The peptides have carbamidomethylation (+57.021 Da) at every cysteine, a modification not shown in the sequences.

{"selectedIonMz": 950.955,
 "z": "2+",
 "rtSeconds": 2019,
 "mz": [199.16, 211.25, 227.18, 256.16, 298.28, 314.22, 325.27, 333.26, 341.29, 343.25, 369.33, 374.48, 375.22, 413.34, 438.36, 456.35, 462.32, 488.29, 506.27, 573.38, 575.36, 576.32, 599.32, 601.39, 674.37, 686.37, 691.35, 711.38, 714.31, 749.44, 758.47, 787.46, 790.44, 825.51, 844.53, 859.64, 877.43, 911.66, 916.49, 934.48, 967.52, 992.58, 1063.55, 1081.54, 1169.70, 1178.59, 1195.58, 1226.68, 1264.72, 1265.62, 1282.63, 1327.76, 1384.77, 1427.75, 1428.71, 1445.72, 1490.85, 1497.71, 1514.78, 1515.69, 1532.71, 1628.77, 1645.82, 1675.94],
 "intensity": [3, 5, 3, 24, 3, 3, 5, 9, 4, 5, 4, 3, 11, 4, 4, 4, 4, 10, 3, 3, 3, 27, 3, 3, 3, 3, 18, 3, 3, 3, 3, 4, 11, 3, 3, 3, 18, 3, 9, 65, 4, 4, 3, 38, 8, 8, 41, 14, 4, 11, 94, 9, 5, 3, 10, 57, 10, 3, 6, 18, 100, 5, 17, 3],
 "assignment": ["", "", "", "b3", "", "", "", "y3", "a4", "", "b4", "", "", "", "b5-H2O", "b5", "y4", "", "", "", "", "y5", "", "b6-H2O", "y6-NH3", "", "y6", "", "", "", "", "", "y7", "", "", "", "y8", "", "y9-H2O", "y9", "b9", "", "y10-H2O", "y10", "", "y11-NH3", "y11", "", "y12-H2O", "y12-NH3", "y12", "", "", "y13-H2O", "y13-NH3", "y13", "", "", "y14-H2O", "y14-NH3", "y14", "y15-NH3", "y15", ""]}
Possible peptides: {"AALLSYSNFGSVDNEGTR": "99%"}
Modifications: none
Molecular formula: C81H125N23O30
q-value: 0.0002

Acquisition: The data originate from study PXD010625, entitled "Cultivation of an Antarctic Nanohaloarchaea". Cell pellet bead-beaten in RIPA buffer; proteins separated on 3-8% Tris-acetate gel, silver-stained, sliced by size range, reduced, alkylated, trypsin-digested in gel; nanoLC-MS/MS on Orbitrap Fusion Lumos. Conditions of this sample: run type: fraction series; organism: Candidatus Nanohaloarchaeum antarcticus with Halorubrum lacusprofundi (enrichment co-culture); material: cells (whole cell protein extract); extract: SDS-PAGE gel slice, in-gel trypsin digest; fraction: gel slice 95-175 kDa. Peptides were generated by digestion with trypsin. MS/MS acquired on Orbitrap Fusion Lumos. Expect fragment mass errors of up to 0.5 m/z.